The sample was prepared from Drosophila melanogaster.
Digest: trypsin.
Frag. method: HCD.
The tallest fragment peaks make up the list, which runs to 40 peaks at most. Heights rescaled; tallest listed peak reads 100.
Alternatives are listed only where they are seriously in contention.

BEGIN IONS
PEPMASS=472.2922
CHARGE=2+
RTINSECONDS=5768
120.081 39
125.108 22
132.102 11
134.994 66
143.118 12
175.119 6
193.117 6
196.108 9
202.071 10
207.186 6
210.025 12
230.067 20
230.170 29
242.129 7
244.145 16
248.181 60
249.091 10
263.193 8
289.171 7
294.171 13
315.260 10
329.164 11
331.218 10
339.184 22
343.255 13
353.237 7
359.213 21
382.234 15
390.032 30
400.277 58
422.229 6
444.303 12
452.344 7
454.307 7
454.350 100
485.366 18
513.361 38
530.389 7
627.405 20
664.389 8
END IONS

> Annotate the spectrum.
132.102: y1 +I | 343.255: b1 +[+229.1629]-I | 400.277: b2 +G | 513.361: b3 +I | 627.405: b4 +N | 315.260: a1 | 485.366: a3 | 230.170: intact tag

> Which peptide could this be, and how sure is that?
{"[+229.1629]-IGINQGI": "95%"}

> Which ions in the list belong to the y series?
y1.